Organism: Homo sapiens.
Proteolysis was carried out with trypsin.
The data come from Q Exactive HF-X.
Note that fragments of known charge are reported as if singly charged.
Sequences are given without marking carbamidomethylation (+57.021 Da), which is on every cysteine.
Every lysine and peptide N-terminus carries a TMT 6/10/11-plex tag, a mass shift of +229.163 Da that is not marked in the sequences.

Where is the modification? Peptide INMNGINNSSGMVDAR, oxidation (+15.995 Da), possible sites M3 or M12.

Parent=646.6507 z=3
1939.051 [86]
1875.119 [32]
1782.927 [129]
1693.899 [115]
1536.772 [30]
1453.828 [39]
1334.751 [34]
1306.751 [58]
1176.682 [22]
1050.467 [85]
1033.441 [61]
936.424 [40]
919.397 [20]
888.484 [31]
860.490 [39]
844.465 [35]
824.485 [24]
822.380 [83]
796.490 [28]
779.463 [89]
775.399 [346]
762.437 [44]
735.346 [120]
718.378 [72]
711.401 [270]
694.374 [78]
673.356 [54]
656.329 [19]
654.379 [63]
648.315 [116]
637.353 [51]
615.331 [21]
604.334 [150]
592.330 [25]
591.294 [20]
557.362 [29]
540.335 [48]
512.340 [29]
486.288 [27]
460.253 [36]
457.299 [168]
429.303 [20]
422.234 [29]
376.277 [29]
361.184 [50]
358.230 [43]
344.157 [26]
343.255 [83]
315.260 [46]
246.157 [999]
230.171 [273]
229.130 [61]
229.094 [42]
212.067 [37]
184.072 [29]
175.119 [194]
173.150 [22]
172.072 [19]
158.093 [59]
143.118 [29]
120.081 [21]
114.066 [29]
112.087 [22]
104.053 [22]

M3 accounts for b3 at 604.334, y7 at 735.346 and b5 at 775.399, which M12 cannot do. The modification is placed on M3, which gives INM(+15.99)NGINNSSGMVDAR.

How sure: 99%
Fragment ions:
mz,ion
104.053,imm M
112.087,imm R-NH3
158.093,y1-NH3
172.072,int(NG)
175.119,y1
229.094,int(NN)
229.130,y2-NH3
230.171,intact tag
246.157,y2
315.260,a1
343.255,b1
344.157,y3-NH3
361.184,y3
429.303,a2
457.299,b2
460.253,y4
540.335,b3-CH4SO
591.294,y5
604.334,b3
648.315,y6
654.379,b4-CH4SO
711.401,b5-CH4SO
718.378,b4
735.346,y7
775.399,b5
822.380,y8
824.485,b6-CH4SO
860.490,a6
888.484,b6
919.397,y9-NH3
936.424,y9
1033.441,y10-NH3
1050.467,y10